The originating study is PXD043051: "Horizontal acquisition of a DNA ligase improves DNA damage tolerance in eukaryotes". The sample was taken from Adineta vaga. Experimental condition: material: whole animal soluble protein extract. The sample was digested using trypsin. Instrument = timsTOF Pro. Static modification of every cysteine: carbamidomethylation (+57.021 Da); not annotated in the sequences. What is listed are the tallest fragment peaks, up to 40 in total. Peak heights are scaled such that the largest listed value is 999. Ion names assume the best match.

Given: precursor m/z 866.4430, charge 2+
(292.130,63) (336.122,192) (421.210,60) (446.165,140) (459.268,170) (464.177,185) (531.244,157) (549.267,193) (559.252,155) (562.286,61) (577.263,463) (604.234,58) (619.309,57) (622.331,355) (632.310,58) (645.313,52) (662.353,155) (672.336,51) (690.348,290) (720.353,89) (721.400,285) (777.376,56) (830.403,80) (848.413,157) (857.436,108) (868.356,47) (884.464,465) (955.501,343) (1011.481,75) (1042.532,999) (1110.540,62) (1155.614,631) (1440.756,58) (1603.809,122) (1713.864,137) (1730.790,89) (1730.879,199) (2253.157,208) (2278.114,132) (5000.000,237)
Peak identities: 459.268 (y4) | 622.331 (y5 +Y) | 721.400 (y6 +V) | 884.464 (y7 +Y) | 955.501 (y8 +A) | 1042.532 (y9 +S) | 1155.614 (y10 +L) | 1440.756 (y13 +GDI) | 1603.809 (y14 +Y) | 292.130 (b3 +GAY) | 464.177 (b5 +GD) | 577.263 (b6 +I) | 690.348 (b7 +L) | 777.376 (b8 +S) | 848.413 (b9 +A) | 1011.481 (b10 +Y) | 1110.540 (b11 +V) | 446.165 (b5-H2O) | 559.252 (b6-H2O) | 672.336 (b7-H2O) | 830.403 (b9-H2O) | 549.267 (a6) | 662.353 (a7) | 857.436 (parent-H2O++) | 336.122 (int(YGD)) | 421.210 (int(SAYV))
Candidate: GAYGDILSAYVYGLNR
Probability correct: 50%
Competing matches: GAYGDLLSAYVYGLNR, 50%
Neutral mass: 1730.871 Da